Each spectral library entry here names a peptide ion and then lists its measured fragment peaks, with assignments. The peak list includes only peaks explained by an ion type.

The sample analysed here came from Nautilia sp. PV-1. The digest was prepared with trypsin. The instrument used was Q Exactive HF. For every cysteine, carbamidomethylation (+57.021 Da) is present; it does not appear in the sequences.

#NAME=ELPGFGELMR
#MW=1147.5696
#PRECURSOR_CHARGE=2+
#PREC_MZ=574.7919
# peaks
• 120.081(50) "imm(F)"
• 127.087(5) "int PG-CO"
• 155.081(38) "int PG"
• 175.118(17) "y1"
• 215.139(74) "a2"
• 225.123(5) "b2-H2O"
• 243.133(6) "b2"
• 302.150(6) "int PGF"
• 306.158(6) "y2"
• 419.241(12) "y3"
• 453.727(92) "y8 2+"
• 488.213(5) "int PGFGE"
• 548.282(5) "y4"
• 605.305(59) "y5"
• 752.374(39) "y6"
• 809.394(100) "y7"
• 906.447(81) "y8"
Confidence: firm